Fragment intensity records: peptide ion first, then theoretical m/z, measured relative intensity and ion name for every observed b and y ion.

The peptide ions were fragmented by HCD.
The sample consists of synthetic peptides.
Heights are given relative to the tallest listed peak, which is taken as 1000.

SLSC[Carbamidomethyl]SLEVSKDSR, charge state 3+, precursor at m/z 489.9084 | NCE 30
175.119 [80] [y1] 201.123 [300] [b2] 262.151 [480] [y2] 288.155 [20] [b3] 296.656 [20] [y5^2]
346.190 [30] [y6^2] 377.178 [70] [y3] 410.712 [40] [y7^2] 448.186 [20] [b4] 467.254 [80] [y8^2]
505.273 [70] [y4] 510.770 [220] [y9^2] 590.785 [220] [y10^2] 592.305 [290] [y5] 634.301 [1000] [y11^2]
691.373 [260] [y6] 820.416 [300] [y7] 933.500 [100] [y8] 1020.532 [250] [y9]

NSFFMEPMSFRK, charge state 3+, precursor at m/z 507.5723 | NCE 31
147.113 [60] [y1] 202.082 [190] [b2] 269.161 [20] [y4^2] 303.214 [20] [y2] 349.151 [120] [b3]
383.207 [570] [y6^2] 447.729 [80] [y7^2] 450.282 [60] [y3] 496.219 [60] [b4] 513.249 [200] [y8^2]
537.314 [340] [y4] 586.783 [350] [y9^2] 660.317 [100] [y10^2] 668.355 [150] [y5] 703.833 [40] [y11^2]
765.408 [1000] [y6] 894.450 [220] [y7] 1025.491 [150] [y8] 1172.559 [20] [y9]

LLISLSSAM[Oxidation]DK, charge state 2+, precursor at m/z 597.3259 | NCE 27
147.113 [80] [y1] 227.175 [1000] [b2] 262.140 [40] [y2] 340.259 [110] [b3] 384.184 [20] [y7^2]
409.175 [50] [y3] 427.292 [130] [b4] 480.212 [70] [y4] 484.242 [140] [y9^2] 540.376 [30] [b5]
540.784 [20] [y10^2] 567.244 [180] [y5] 627.408 [10] [b6] 654.276 [610] [y6] 767.360 [290] [y7]
854.392 [940] [y8] 967.477 [790] [y9] 1080.561 [60] [y10]